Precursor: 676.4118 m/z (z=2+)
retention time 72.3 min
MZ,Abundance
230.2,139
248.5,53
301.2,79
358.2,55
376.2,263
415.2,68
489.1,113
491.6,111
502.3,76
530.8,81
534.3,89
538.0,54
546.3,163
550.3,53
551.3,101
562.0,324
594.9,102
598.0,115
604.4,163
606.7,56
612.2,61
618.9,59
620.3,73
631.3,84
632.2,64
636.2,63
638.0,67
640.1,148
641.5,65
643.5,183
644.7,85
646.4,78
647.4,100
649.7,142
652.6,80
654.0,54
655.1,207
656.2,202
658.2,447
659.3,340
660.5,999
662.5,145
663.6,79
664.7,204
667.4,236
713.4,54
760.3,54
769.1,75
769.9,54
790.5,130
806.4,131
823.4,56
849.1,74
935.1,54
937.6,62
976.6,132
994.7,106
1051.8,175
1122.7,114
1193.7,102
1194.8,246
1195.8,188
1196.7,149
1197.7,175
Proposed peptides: {"[TMT6plex]-AGGFLMK[Acetyl]K[TMT6plex]": "very strong"}
Chemical formula: C57[13C]8H108N12[15N]2O14S
Calculated monoisotopic mass: 1350.8099 Da
Mass error: -0.6 ppm
Matched intensity: 30%
Cleavages seen: 6 of 7
Taxon: Homo sapiens
Neutral mass: 1350.809 Da
Annotation:
376.2 y1+
546.3 y2+
790.5 y4+
937.6 y5+
994.7 y6+
301.2 b1+
415.2 b3+
806.4 b6+
976.6 b7+
660.5 y3-NH3+
534.3 a4+
647.4 a5+
667.4 prec-H2O++

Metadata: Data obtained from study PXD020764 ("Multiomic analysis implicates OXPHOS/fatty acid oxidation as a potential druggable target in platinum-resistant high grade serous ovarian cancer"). Sample from Homo sapiens. Cell lysates digested, acetyl-lysine peptides enriched with an antibody, TMT-10plex labelled with a pooled bridge channel, analysed by LC-MS/MS on an Orbitrap Fusion. The protease used was trypsin. Spectra were acquired by CID fragmentation; the instrument was Orbitrap Fusion. Expect fragment mass errors of up to 0.5 m/z.